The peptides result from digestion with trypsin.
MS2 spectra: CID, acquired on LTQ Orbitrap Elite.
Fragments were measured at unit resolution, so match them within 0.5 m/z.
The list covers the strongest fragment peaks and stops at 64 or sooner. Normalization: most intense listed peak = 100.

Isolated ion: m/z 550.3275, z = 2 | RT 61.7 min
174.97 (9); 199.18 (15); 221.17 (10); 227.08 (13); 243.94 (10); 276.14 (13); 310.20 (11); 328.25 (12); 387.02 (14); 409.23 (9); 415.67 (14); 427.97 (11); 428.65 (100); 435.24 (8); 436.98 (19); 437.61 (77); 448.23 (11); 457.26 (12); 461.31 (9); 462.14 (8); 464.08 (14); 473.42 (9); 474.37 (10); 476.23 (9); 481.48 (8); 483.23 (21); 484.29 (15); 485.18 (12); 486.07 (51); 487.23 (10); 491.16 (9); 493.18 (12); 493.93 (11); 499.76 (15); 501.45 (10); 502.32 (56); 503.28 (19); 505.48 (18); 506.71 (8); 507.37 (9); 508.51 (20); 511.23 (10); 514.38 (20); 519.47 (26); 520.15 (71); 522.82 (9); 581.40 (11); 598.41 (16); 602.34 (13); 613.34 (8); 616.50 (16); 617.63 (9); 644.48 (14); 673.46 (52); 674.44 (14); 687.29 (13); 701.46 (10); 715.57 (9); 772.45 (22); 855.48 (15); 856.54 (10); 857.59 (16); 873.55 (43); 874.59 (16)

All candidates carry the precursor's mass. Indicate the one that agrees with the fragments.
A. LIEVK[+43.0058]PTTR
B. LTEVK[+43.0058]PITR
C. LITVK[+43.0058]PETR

C, LITVK[+43.0058]PETR.

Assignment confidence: fairly high
Fragment matches:
| m/z | ion |
|---|---|
| 437.61 | y7²⁺ |
| 502.32 | y4 |
| 673.46 | y5 |
| 873.55 | y7 |
| 772.45 | y6 |
| 503.28 | y4 iso1 |
| 874.59 | y7 iso1 |
| 598.41 | b5 |
| 855.48 | y7-H2O |
| 199.18 | a2 |
| 674.44 | y5 iso1 |
| 387.02 | y6²⁺ |
| 276.14 | y2 |
| 227.08 | b2 |
| 328.25 | b3 |
| 310.20 | b3-H2O |
| 493.93 | y8²⁺ |
| 581.40 | b5-NH3 |